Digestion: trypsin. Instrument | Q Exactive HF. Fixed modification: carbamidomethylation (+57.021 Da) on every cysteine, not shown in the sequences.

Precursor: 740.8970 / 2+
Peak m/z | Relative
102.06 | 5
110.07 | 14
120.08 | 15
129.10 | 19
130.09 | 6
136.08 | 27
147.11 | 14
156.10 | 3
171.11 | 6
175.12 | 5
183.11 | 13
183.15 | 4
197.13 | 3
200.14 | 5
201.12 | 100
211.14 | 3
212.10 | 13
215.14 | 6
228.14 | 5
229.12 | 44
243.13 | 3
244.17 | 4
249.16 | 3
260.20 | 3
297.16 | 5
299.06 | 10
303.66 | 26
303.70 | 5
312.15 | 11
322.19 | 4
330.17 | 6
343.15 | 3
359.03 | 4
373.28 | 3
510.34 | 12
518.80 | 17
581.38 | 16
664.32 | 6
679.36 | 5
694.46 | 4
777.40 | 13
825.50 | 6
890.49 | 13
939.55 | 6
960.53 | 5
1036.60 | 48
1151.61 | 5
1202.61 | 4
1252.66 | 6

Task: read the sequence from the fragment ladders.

Neutral precursor mass: 1479.779 Da, from m/z 740.8970 at charge 2+.

From the C-terminus, the y series, with water plus one proton (19.018) as its origin:
y1 147.11: +128.09 = K
y2 260.20: +113.09 = L/I
y3 373.28: +113.08 = L/I
y4 510.34: +137.06 = H
y5 581.38: +71.04 = A
y6 694.46: +113.08 = L/I
y7 825.50: +131.04 = M
y8 939.55: +114.05 = N
y9 1036.60: +97.05 = P
y10 1151.61: +115.01 = D
y11 1252.66: +101.05 = T
MH+ exceeds the last y ion by 228.13, corresponding to a mass that would fit D + L/I, or E + V

b ladder (N-terminus first), start = proton (1.007):
b2 229.12: +228.11 = a mass that would fit D + L/I, or E + V, or M + P
b3 330.17: +101.05 = T

From these steps alone: [228.11 Da]TDPNMLAHLLK. Any L could be I.

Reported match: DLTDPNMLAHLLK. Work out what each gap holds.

228.11 = DL (calculated 228.111)
Total: 1479.776 Da calculated, 1479.779 Da from the precursor.

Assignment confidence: 99%
Peak assignments:
m/z 201.12: a2+
m/z 1036.60: y9+
m/z 229.12: b2+
m/z 129.10: y1-H2O+
m/z 518.80: y9++
m/z 581.38: y5+
m/z 110.07: H immonium
m/z 147.11: y1+
m/z 212.10: int. PN
m/z 510.34: y4+
m/z 312.15: b3-H2O+
m/z 1252.66: y11+
m/z 825.50: y7+
m/z 330.17: b3+
m/z 664.32: int. PNMLAH
m/z 130.09: y1-NH3+
m/z 215.14: int. LT
m/z 939.55: y8+
m/z 1151.61: y10+
m/z 694.46: y6+
m/z 322.19: int. LAH
m/z 197.13: int. LT-H2O
m/z 373.28: y3+
m/z 343.15: int. PNM
m/z 260.20: y2+